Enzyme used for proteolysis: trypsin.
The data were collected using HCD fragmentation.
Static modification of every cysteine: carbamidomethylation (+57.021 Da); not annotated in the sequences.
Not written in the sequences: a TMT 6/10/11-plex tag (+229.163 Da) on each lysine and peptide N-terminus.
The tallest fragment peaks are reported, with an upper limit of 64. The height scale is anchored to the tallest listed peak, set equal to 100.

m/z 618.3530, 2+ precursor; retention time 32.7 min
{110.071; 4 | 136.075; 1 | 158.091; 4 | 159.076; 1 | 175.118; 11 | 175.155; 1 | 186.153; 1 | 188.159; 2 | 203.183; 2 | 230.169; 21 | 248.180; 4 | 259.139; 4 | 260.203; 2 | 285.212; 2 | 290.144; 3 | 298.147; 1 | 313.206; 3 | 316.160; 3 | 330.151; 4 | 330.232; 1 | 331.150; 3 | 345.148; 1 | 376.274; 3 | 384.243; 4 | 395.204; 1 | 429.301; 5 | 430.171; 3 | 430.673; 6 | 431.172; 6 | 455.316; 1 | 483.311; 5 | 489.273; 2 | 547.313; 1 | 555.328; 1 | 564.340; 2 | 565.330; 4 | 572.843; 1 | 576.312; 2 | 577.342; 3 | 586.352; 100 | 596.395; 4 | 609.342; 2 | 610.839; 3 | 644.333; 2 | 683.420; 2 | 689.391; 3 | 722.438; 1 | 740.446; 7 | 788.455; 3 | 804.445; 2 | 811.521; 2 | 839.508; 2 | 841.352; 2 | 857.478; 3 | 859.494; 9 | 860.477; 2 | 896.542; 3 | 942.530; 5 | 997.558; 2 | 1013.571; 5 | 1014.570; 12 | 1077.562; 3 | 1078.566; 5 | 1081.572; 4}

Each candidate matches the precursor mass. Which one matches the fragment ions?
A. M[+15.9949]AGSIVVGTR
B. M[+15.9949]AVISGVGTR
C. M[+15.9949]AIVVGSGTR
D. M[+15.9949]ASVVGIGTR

B

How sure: 99%
Labelled peaks: {"175.12": "y1", "489.27": "y5", "576.31": "y6", "689.39": "y7", "788.46": "y8", "859.49": "y9", "547.31": "b3", "804.45": "b6", "158.09": "y1-NH3", "259.14": "y2-NH3", "316.16": "y3-NH3", "384.24": "b2-CH4SO", "483.31": "b3-CH4SO", "596.40": "b4-CH4SO", "740.45": "b6-CH4SO", "896.54": "b8-CH4SO", "942.53": "b8-H2O", "586.35": "precursor-CH4SO^2", "609.34": "precursor-H2O^2", "230.17": "intact tag"}